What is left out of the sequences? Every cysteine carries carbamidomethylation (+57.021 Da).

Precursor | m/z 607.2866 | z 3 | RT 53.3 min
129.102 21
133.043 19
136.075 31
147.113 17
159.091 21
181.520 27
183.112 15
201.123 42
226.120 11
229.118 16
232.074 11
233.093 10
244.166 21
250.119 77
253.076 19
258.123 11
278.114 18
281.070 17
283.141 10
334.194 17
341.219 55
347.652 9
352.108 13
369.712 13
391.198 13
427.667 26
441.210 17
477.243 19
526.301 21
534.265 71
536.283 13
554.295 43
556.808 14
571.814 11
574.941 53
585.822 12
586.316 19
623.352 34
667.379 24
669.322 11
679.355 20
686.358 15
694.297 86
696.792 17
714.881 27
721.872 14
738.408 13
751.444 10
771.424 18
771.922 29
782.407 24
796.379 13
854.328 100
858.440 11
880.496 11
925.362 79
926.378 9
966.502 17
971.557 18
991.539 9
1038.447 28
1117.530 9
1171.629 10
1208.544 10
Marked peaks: y5 477.243, y6 +G 534.265, y7 +C 694.297, y7 2+ 347.652, y8 +C 854.328, y8 2+ 427.667, y9 +A 925.362, y10 +L 1038.447, y12 +GL 1208.544, y17 2+ 796.379, b2 +EV 229.118, b8 669.322, b9 +L 782.407, a2 201.123, internal PASGAG 441.210, Imm-C(cam) 133.043
Shortlist:
1. EVPASGAGLLACCGGSTGR (high)
Formula: C72H122N24O27S2; Calculated monoisotopic mass: 1818.8353 Da; Cleavages seen: 9 of 18; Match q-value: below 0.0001; Organism: Toxoplasma gondii; Observed mass: 1818.838 Da; Residues whose order the peaks leave open: E1-V2, P3-A7, G15-R19

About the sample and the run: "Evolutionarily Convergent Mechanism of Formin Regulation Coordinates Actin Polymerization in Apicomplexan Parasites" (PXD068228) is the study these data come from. In terms of species, the sample is from Toxoplasma gondii ME49. Sample conditions: strain: ME49; extract: in-gel tryptic digest. Proteolysis: trypsin. Acquired on Orbitrap Eclipse.